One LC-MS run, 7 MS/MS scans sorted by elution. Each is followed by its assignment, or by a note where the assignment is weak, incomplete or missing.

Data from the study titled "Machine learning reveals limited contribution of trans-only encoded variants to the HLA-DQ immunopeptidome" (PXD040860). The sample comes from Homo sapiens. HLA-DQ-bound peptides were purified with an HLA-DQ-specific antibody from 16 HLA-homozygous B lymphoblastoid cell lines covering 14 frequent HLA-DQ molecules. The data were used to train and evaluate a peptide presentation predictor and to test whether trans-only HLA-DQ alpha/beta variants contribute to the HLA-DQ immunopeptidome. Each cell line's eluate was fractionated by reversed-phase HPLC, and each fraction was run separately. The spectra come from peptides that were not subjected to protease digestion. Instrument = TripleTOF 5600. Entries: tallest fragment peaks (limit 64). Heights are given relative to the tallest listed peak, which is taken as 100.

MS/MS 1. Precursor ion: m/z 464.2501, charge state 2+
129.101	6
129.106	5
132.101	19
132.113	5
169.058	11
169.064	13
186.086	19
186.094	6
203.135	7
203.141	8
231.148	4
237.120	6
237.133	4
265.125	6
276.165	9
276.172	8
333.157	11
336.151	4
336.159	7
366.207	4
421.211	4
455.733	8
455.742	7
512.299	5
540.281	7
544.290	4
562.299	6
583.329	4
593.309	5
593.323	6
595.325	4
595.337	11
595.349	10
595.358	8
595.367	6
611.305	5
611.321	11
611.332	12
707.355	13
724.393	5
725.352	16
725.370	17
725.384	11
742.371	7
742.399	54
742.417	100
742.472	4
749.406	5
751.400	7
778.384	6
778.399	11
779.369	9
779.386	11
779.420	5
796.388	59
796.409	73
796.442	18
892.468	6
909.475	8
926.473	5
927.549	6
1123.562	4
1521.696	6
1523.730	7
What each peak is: y1 = 132.101, b2-NH3 = 169.058, b2 = 186.086, y2 = 203.141, int(FK) = 276.172, b3 = 333.157, int(TYA) = 336.159, y3 = 366.207, p-NH3^2 = 455.733, int(FKTY) = 540.281, b5-H2O = 544.290, b5 = 562.299, y5 = 595.349, b6-H2O = 707.355, y6-H2O = 724.393, b6 = 725.370, y6-NH3 = 725.384, y6 = 742.417, b7-H2O = 778.384, b7-NH3 = 779.369, b7 = 796.409
Putative IDs:
  GQFKTYAI	fairly high

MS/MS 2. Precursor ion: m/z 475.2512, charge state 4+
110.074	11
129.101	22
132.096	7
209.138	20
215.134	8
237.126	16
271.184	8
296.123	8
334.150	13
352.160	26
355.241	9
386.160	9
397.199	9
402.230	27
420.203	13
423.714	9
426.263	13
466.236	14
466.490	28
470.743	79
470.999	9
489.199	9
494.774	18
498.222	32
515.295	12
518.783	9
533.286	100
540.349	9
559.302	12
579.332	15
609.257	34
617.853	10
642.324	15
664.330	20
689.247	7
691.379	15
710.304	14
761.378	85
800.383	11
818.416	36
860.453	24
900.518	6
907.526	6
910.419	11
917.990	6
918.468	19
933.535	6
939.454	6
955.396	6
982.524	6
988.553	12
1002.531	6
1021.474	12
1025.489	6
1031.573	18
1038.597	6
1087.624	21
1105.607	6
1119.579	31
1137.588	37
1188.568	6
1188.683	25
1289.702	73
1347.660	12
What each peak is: imm. H = 110.074, a2 = 209.138, b2 = 237.126, y2-NH3 = 271.184, b5-H2O^2 = 296.123, b3-H2O = 334.150, b3 = 352.160, y3 = 402.230, p-H2O^4 = 470.743, p-NH3^4 = 470.999, y8^2 = 494.774, y4 = 533.286, b5 = 609.257, y5 = 664.330, b6 = 710.304, y6 = 761.378, y7 = 860.453, b8 = 910.419, y8 = 988.553, b9-NH3 = 1021.474, y9 = 1087.624, b10-H2O = 1119.579, b10 = 1137.588, y10 = 1188.683, y11 = 1289.702, b12-H2O = 1347.660
Putative IDs:
  HVDEQTTVKVPMMNRL	fairly high

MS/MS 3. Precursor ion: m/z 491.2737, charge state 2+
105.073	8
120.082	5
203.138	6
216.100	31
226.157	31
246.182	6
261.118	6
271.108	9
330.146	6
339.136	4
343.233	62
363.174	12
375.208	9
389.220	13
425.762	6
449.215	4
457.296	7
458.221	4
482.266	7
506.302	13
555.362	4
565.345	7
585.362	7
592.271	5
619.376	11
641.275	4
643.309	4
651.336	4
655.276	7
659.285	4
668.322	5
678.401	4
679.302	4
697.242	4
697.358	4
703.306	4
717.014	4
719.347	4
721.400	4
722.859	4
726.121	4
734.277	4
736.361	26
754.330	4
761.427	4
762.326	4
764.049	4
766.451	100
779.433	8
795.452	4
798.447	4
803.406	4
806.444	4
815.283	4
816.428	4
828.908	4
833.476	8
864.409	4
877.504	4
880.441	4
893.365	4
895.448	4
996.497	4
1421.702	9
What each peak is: imm. F = 120.082, b2 = 216.100, int(PK) = 226.157, y2 = 246.182, y3 = 343.233, b3 = 363.174, y6-NH3^2 = 375.208, int(QFL) = 389.220, p-H2O^2 = 482.266, y4 = 506.302, y5 = 619.376, b6-NH3 = 719.347, b6 = 736.361, y6 = 766.451, y7-NH3 = 877.504
Putative IDs:
  SQFLYPKV	fairly high

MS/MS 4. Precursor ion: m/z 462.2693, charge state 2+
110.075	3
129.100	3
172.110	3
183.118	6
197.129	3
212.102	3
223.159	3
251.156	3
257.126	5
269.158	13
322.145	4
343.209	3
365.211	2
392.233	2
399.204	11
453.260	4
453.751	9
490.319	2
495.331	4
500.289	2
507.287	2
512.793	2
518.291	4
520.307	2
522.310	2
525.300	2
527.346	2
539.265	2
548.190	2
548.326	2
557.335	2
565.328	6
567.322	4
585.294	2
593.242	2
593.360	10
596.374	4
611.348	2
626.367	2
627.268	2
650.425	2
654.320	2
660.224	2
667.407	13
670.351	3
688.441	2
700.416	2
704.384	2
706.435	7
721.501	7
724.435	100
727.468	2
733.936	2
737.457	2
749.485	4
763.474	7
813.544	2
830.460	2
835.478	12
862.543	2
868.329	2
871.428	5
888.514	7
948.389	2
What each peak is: a2 = 172.110, b3 = 257.126, y2 = 269.158, p-H2O^2 = 453.260, p-NH3^2 = 453.751, y4 = 495.331, y5 = 596.374, y6 = 667.407, y7-H2O = 706.435, y7 = 724.435, y8-NH3 = 835.478
Putative IDs:
  AQGATLLHI	fairly high

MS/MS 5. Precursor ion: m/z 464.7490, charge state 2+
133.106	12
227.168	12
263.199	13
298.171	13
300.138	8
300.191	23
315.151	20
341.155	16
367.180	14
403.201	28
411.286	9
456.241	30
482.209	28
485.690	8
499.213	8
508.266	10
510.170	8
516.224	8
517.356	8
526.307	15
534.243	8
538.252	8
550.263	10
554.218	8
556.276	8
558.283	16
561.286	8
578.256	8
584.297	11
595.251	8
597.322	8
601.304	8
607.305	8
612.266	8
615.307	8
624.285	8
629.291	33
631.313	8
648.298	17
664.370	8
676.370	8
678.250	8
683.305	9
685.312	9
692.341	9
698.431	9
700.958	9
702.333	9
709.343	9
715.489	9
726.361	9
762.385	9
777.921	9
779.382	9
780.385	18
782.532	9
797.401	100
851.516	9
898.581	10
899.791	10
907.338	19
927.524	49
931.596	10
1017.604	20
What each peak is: b2 = 227.168, y3 = 300.191, y4 = 403.201, p-NH3^2 = 456.241, b5 = 526.307, a6 = 601.304, b6-NH3 = 612.266, b6 = 629.291, y7-NH3 = 685.312, y7 = 702.333, b7-NH3 = 709.343, b7 = 726.361, b8-H2O = 779.382, b8-NH3 = 780.385, b8 = 797.401
Putative IDs:
  ILANNCPAL	medium

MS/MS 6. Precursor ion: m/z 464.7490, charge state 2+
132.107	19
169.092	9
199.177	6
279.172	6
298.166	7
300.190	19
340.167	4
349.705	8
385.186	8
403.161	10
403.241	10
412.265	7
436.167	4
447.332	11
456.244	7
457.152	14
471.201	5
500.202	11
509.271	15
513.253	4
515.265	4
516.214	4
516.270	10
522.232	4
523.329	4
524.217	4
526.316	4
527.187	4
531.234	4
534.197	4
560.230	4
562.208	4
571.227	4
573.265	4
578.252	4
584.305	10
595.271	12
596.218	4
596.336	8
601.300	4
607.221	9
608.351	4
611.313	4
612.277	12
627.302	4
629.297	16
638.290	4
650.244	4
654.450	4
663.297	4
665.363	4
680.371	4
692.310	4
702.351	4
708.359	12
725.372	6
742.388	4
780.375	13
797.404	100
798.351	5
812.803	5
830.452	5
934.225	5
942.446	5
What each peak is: y1 = 132.107, a2 = 199.177, y3 = 300.190, b4 = 412.265, p-NH3^2 = 456.244, y5-NH3 = 500.202, b5-NH3 = 509.271, b5 = 526.316, b6-H2O = 611.313, b6-NH3 = 612.277, b6 = 629.297, y7 = 702.351, b7-H2O = 708.359, b8-NH3 = 780.375, b8 = 797.404, y8-NH3 = 798.351
Putative IDs:
  ILANNCPAL	low

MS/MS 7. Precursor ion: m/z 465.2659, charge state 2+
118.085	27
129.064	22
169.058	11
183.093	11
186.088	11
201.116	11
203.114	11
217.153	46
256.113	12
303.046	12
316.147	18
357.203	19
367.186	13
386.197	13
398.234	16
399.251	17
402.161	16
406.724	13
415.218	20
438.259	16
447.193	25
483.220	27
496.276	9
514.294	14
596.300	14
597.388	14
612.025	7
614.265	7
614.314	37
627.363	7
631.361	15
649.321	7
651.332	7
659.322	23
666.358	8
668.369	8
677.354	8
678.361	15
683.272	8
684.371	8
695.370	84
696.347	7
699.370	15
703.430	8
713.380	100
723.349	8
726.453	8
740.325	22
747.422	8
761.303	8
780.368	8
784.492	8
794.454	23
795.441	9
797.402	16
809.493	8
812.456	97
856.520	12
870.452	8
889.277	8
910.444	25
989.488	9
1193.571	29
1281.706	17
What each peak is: y1 = 118.085, b2-NH3 = 169.058, b2 = 186.088, y2 = 217.153, int(SEV) = 316.147, b4 = 386.197, int(SEVV) = 415.218, b6-H2O = 596.300, b6 = 614.314, y6 = 631.361, b7-H2O = 695.370, b7-NH3 = 696.347, b7 = 713.380, y7-H2O = 726.453, b8-H2O = 794.454, b8-NH3 = 795.441, b8 = 812.456
Putative IDs:
  GQISEVVVV	fairly high